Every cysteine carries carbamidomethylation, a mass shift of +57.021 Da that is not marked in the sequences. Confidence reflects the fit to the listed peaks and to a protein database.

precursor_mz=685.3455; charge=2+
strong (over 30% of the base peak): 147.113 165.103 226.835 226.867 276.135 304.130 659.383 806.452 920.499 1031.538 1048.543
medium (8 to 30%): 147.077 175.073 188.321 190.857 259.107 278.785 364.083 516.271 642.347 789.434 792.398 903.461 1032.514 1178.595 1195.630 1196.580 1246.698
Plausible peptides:
1) SSFQNFGERAVK (99%)
Modified residues: none
Molecular formula: C60H92N18O19
Calculated mass: 1368.6786 Da
Mass error: -1.6 ppm
Share of listed intensity explained: 61%
Bonds covered: 6 of 11
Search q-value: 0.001
Precursor neutral mass: 1368.676 Da
Fragment ions:
y8 920.499
y9 1048.543
y6 659.383
y7 806.452
y1 147.113
b3-H2O 304.130
y9-NH3 1031.538
internal FQ 276.135
a2 147.077
y8-NH3 903.461
y7-NH3 789.434
b2 175.073
y6-NH3 642.347
y9-NH3²⁺ 516.271
y10 1195.630
y10-NH3 1178.595

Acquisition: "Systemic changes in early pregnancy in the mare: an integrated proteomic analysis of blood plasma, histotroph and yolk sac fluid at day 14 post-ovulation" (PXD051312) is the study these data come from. Organism(s): Equus caballus. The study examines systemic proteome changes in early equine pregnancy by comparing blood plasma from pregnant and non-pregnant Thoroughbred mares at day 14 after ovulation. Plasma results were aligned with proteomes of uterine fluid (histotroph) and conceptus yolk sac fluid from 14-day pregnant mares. Plasma lysed in Na2CO3 with inhibitors, sonicated, urea/thiourea denatured, reduced (DTT), alkylated (iodoacetamide), Lys-C/trypsin digested, lipids precipitated with formic acid, desalted; processed in batches of 12; LC-MS/MS on Orbitrap (Exactive Plus / Exploris 480). The sample: health: non-pregnant; time: day 14 post-ovulation. The peptides result from digestion with trypsin. Fragmentation = HCD.